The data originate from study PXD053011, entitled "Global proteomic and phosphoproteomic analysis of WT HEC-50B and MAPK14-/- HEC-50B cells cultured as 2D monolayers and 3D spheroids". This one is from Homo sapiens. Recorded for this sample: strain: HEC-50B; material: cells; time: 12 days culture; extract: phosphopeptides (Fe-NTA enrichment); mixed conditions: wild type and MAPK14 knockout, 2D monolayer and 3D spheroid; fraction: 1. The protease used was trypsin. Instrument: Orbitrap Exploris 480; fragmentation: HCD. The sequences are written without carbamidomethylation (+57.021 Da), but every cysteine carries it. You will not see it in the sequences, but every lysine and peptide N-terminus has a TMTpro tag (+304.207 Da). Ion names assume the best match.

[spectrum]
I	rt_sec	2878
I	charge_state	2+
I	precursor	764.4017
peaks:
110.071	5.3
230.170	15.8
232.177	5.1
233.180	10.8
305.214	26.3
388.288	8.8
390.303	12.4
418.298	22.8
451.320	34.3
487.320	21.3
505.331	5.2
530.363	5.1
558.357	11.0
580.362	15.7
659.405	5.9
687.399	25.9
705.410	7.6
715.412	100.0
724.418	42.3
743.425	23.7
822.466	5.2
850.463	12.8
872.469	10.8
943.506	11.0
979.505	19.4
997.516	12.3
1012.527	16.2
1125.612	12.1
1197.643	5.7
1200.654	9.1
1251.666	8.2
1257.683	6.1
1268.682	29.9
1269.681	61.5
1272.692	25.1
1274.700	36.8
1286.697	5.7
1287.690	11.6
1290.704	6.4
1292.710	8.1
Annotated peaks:
- 451.32: y1 +K
- 580.36: y2 +E
- 743.43: y3 +Y
- 872.47: y4 +E
- 943.51: y5 +A
- 418.30: b1 +L
- 1012.53: y6-H3PO4
- 487.32: b2-H3PO4
- 558.36: b3-H3PO4
- 687.40: b4-H3PO4
- 850.46: b5-H3PO4
- 979.51: b6-H3PO4
- 390.30: a1
- 715.41: precursor-H3PO4++
- 305.21: intact tag
Suggested sequence: LS(ph)AEYEK (near certain, 99%)
Chemical formula: C53[13C]14H109N10[15N]4O23P; Calculated monoisotopic mass: 1526.7879 Da; Share of listed intensity explained: 51%; From protein: A-kinase anchor protein 12 (AKAP12, Q02952); Protein positions: 370-376; Order taken from the database: none